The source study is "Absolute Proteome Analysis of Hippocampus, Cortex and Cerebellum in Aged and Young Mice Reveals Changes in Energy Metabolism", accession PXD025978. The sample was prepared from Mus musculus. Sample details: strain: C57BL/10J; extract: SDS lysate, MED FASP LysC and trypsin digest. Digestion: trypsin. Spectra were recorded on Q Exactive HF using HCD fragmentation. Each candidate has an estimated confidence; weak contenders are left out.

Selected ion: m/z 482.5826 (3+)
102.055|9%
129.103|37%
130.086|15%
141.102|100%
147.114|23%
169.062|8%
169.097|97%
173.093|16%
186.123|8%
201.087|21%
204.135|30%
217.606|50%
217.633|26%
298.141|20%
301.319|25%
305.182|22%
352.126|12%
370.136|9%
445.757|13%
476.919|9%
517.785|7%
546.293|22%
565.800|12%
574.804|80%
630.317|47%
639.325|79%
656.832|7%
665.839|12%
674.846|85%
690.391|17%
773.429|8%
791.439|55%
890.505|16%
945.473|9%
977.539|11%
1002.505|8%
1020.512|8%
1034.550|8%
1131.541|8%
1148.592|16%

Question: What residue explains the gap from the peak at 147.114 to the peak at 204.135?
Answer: Spacing 57.021 -> glycine (G), residue mass 57.021.

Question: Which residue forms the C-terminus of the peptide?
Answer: K (lysine).

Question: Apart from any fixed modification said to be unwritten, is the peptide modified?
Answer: No, nothing to report.

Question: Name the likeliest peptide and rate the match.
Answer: PAEGGGSVTSRAATGK (0.99)

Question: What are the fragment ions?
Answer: 141.102 a2, 169.097 b2, 674.846 y15²⁺, 574.804 y13²⁺, 639.325 y14²⁺, 791.439 y8, 630.317 y14-H2O²⁺, 129.103 y1-H2O, 204.135 y2, 147.114 y1, 546.293 y12²⁺, 305.182 y3, 201.087 int. AE, 298.141 b3, 690.391 y7, 173.093 int. AT, 890.505 y9, 1148.592 y13, 130.086 y1-NH3, 445.757 y9²⁺, 665.839 y15-H2O²⁺, 565.800 y13-H2O²⁺, 977.539 y10, 102.055 imm. E, 1034.550 y11, 773.429 y8-H2O, 186.123 y2-H2O, 517.785 y11²⁺

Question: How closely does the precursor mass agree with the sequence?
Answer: The theoretical m/z is 482.5829, which gives an error of -0.7 ppm.

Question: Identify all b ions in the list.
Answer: b2 and b3.

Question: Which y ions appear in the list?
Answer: y1, y2, y3, y7, y8, y9, y10, y11, y12, y13, y14 and y15.